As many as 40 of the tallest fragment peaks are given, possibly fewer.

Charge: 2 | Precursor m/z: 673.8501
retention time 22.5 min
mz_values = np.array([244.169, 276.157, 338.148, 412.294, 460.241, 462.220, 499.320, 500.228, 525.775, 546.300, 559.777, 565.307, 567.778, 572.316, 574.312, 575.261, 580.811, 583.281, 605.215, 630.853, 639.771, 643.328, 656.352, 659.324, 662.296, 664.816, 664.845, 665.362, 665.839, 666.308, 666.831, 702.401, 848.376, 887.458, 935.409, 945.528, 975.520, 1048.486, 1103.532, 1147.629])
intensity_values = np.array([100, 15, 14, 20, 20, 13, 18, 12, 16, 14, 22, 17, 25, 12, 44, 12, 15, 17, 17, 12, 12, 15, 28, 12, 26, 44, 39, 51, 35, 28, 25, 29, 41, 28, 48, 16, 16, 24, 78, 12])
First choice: KAVLSWSDTDPK
How sure: secure
Mods: none; Molecular formula: C60H95N15O20; Backbone bonds with an ion: 7 of 11; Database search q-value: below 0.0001
Ion assignments: y2 244.169; b4 412.294; y4 460.241; b5 499.320; y5 575.261; y6 662.296; p-H2O 2+ 664.845; y7 848.376; b8 887.458; y8 935.409; y9 1048.486; b10 1103.532

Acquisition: Sample organism: Flavobacterium sp. F52. The sample: strain: DSM2064 (UW101); material: whole cells; medium: minimal A medium with glucose. Proteolysis was carried out with trypsin. The data come from Orbitrap Fusion.